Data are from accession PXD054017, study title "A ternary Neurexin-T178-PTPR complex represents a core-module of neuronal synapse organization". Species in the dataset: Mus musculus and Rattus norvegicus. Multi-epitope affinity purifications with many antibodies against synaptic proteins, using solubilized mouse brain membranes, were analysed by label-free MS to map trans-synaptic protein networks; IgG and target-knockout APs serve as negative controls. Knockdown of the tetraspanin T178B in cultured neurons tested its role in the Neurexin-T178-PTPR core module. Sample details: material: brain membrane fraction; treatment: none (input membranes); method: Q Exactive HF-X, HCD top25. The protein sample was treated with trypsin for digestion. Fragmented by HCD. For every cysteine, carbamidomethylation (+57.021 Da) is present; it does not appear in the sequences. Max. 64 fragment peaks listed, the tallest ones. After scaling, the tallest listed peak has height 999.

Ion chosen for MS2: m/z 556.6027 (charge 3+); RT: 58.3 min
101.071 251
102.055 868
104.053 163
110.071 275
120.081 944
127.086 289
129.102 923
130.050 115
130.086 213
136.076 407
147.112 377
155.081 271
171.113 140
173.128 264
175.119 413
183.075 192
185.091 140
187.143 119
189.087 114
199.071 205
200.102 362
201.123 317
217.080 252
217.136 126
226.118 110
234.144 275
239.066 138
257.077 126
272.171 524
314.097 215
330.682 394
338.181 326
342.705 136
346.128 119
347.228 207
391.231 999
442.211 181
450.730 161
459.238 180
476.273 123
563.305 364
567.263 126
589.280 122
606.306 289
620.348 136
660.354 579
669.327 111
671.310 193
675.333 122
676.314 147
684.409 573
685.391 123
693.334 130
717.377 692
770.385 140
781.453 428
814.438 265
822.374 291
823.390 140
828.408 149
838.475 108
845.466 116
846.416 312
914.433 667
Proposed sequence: KMAQFSEEGPSELSK, confident
Molecular formula: C71H114N18O26S
Calculated mass: 1666.7872 Da
Precursor mass error: -0.6 ppm
Bonds covered: 11 of 14
Measured neutral mass: 1666.786 Da
Residues the ladder does not order: K1-Q4
Ion assignments: Q immonium (101.071), E immonium (102.055), M immonium (104.053), F immonium (120.081), y1-H2O+ (129.102), y1-NH3+ (130.086), y1+ (147.112), y2+ (234.144), y6++ (330.682), internal SEE (346.128), y3+ (347.228), b4-NH3+ (442.211), b4+ (459.238), y4+ (476.273), y5+ (563.305), b5-NH3+ (589.280), b5+ (606.306), y6+ (660.354), b6-H2O+ (675.333), b6-NH3+ (676.314), b6+ (693.334), y7+ (717.377), b7+ (822.374), b7+ iso1 (823.390), y8-H2O+ (828.408), y8+ (846.416)